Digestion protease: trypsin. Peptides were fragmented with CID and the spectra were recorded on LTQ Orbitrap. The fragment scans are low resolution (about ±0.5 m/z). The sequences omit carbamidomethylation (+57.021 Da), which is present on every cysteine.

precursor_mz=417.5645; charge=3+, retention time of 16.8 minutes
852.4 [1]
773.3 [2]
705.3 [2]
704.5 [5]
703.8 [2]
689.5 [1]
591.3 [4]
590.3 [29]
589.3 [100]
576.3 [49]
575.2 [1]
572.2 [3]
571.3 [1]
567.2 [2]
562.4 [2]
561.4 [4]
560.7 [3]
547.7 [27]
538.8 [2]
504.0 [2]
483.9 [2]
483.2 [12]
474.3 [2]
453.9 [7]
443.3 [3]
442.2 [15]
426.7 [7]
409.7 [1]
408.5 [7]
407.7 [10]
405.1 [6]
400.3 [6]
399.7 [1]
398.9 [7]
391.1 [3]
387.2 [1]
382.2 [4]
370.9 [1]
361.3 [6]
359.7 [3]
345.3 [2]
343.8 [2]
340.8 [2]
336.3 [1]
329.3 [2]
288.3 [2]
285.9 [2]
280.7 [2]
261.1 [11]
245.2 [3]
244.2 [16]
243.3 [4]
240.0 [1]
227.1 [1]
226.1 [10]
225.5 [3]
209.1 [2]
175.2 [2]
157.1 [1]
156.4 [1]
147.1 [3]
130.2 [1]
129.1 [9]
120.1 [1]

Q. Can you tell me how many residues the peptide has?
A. The peptide has 11 residues.

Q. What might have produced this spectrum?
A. VGEIYEGTVKR
Match confidence: confident

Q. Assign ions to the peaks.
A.
576.3  y10++
547.7  y9++
483.2  y8++
129.1  a2
426.7  y7++
175.2  y1

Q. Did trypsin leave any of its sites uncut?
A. 1, namely after K10.